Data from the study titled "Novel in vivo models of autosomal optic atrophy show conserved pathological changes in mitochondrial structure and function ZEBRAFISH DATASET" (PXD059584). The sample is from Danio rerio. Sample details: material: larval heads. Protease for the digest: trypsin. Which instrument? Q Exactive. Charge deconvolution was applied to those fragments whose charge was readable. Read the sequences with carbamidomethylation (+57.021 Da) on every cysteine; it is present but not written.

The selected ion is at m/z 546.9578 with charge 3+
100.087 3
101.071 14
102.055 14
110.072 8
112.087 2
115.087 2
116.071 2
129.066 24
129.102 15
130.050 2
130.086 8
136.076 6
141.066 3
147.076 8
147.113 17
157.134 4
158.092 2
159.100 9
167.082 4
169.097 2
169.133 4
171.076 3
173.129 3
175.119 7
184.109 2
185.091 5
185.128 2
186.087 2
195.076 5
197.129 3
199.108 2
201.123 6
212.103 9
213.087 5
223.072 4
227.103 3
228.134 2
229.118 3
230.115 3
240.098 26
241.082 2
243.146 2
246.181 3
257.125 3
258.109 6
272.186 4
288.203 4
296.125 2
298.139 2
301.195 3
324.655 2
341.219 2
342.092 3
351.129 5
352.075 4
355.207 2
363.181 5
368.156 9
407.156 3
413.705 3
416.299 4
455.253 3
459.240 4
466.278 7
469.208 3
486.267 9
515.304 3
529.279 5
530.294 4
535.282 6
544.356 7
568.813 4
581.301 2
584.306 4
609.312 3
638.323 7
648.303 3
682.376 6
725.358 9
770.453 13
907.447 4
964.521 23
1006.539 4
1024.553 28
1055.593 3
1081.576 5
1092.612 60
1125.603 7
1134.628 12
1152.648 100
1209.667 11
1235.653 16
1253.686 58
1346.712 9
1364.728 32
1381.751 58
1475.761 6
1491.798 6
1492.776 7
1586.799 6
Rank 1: EQQTPREPEQLRK
Confidence: 0.99
Modified residues: none
Share of listed intensity explained: 49%
Cleavages seen: 8 of 12
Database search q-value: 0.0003
Protein match: Heterogeneous nuclear ribonucleoprotein A1a isoform X1 (hnrnpa1a, A0A8M9QHJ0)
Protein positions: 27-39
Species: Danio rerio
Observed mass: 1637.852 Da
Stretches of unproven order: E1-Q2, R6-E7, P8-E9, L11-R12
Fragment ions:
1152.65: y9
1381.75: y11
1253.69: y10
1364.73: y11-NH3
240.10: b2-H2O
147.11: y1
129.10: y1-H2O
101.07: imm. Q
102.06: a1
770.45: y6
1134.63: y9-H2O
368.16: b3-H2O
130.09: y1-NH3
544.36: y4
258.11: b2
1491.80: y12-H2O
682.38: y11-H2O²⁺
416.30: y3
1055.59: y8
469.21: b4-H2O
230.12: a2
227.10: internal-EP
257.13: internal-QQ
112.09: imm. R-NH3
241.08: b2-NH3
199.11: internal-TP
355.21: internal-TPR